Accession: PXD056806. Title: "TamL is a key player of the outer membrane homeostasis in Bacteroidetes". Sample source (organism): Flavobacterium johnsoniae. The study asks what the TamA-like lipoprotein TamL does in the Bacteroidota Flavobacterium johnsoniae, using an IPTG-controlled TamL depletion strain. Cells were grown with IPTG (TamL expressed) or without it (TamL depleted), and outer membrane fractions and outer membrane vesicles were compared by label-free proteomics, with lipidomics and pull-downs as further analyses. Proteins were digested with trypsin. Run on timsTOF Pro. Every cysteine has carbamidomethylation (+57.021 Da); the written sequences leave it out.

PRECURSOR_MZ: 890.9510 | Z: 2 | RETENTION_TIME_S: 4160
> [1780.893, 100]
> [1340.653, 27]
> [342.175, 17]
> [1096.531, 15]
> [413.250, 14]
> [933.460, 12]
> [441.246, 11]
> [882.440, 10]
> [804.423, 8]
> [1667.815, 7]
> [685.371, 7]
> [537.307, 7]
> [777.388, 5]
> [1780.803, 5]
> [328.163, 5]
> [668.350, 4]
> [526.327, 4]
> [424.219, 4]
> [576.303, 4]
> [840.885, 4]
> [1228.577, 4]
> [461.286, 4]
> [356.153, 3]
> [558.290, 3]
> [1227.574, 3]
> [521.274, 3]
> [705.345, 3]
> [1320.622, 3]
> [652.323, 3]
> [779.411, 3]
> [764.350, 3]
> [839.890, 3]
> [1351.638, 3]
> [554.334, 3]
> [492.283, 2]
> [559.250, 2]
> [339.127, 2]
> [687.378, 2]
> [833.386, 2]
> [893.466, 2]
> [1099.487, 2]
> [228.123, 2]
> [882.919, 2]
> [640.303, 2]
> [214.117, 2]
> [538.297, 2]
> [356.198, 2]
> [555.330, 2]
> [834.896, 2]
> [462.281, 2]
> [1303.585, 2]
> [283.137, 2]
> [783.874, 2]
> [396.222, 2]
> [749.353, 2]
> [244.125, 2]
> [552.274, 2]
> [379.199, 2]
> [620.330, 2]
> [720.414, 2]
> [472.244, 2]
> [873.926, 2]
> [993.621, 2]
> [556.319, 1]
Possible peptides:
* LNNVLMYEVEDKWK | 0.99
Formula: C81H125N19O24S | Explained intensity: 77% | Bond coverage: 11 of 13 | From protein: TonB-dependent receptor, plug (Fjoh_3092, A5FFB9) | Residues: 627-640 | Species: Flavobacterium johnsoniae
Fragment assignments: 461.29: y3 | 576.30: y4 | 705.35: y5 | 804.42: y6 | 933.46: y7 | 1096.53: y8 | 1227.57: y9 | 1340.65: y10 | 777.39: y12²⁺ | 1667.82: y13 | 342.18: b3 | 441.25: b4 | 554.33: b5 | 685.37: b6 | 1320.62: b11 | 424.22: b4-NH3 | 537.31: b5-NH3 | 668.35: b6-NH3 | 1303.59: b11-NH3 | 413.25: a4 | 882.44: prec-NH3²⁺ | 1780.89: prec | 214.12: internal NV | 328.16: internal NNV | 559.25: internal EDKW | 1228.58: y9 M+1